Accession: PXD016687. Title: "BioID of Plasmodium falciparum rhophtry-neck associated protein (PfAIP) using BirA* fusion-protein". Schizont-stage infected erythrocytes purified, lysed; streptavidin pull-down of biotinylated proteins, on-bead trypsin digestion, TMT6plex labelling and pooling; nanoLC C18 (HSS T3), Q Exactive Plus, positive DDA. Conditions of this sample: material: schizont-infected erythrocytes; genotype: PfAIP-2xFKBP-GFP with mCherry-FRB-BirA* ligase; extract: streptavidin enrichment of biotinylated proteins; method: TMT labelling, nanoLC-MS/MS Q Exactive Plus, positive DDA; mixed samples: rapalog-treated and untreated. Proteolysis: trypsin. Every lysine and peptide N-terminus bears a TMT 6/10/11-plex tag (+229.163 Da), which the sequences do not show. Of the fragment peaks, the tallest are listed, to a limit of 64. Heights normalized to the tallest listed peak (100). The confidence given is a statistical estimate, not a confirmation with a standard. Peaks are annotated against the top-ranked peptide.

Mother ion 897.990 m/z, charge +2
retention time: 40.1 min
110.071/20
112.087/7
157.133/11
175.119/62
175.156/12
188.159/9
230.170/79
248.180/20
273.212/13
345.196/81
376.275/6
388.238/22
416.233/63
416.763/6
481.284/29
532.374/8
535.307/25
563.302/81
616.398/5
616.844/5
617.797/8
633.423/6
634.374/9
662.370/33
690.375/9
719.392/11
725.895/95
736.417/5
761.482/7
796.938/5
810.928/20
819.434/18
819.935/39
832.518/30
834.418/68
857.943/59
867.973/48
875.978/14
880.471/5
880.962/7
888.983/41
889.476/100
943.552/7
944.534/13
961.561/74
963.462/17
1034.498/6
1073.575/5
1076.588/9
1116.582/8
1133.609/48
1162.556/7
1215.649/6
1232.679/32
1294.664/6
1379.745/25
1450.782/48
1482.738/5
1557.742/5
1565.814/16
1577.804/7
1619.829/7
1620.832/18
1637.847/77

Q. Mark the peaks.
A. y1+ +R 175.119; y2+ +K 532.374; y3+ +T 633.423; y4+ +Q 761.482; y5+ +A 832.518; y6+ +E 961.561; y6++ 481.284; y7+ +D 1076.588; y8+ +G 1133.609; y9+ +V 1232.679; y9++ 616.844; y10+ +F 1379.745; y10++ 690.375; y11+ +A 1450.782; y11++ 725.895; b1+ +D 345.196; b2+ +A 416.233; b3+ +F 563.302; b4+ +V 662.370; b5+ +G 719.392; b6+ +D 834.418; b7+ +E 963.462; b8+ +A 1034.498; b9+ +Q 1162.556; b11++ +TK 810.928; y3-NH3+ 616.398; y6-H2O+ 943.552; y6-NH3+ 944.534; y8-NH3+ 1116.582; y9-NH3+ 1215.649; a2+ 388.238; a3+ 535.307; a4+ 634.374; parent-H2O++ 888.983; parent-NH3++ 889.476; immonium R-NH3 112.087; tag ion 230.170

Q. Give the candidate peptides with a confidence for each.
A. {"DAFVGDEAQTKR": 0.99}

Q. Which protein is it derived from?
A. Actin-1 (ACT1, Q8I4X0), residues 52 to 63.